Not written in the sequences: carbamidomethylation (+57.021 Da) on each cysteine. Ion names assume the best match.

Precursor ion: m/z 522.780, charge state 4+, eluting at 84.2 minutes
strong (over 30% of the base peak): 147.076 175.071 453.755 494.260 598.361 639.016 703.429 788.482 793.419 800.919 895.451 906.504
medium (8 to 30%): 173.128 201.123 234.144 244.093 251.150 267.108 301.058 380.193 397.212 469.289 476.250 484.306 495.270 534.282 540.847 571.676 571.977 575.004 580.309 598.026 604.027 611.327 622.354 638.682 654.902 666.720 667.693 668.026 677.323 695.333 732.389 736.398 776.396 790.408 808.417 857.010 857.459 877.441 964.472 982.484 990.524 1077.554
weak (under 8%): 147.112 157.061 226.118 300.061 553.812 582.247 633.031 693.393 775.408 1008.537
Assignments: 147.112 y1, 234.144 y2, 494.260 y4, 622.354 y5, 736.398 y6, 793.419 y7, 906.504 y8, 453.755 y8^2, 553.812 y10^2, 611.327 y11^2, 732.389 y13^2, 800.919 y14^2, 534.282 y14^3, 857.459 y15^2, 571.977 y15^3, 638.682 y17^3, 667.693 y18^3, 175.071 b2, 982.484 b9, 476.250 y4-H2O, 775.408 y7-H2O, 776.396 y7-NH3, 157.061 b2-H2O, 244.093 b3-H2O, 964.472 b9-H2O, 147.076 a2, 173.128 int. SI-CO, 201.123 int. SI, 251.150 int. IH, 267.108 int. HE, 380.193 int. IHE, 639.016 y17^3 iso1, 668.026 y18^3 iso1
Best hit: SSSIIHEIDSILGNKPYSK (99%)
Chemical formula: C92H150N24O31
Theoretical neutral mass: 2087.0899 Da
Explained intensity: 60%
Backbone bonds with an ion: 14 of 18
Taxon: Homo sapiens
Order not shown by the fragments: S3-I4, E7-I8, S10-I11, P16-Y17

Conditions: Species of origin: Homo sapiens. Recorded for this sample: strain: NB4; material: cells; medium: RPMI-1640; method: label-free nanoLC-MS/MS, Q Exactive, Top10 HCD. These are HCD spectra.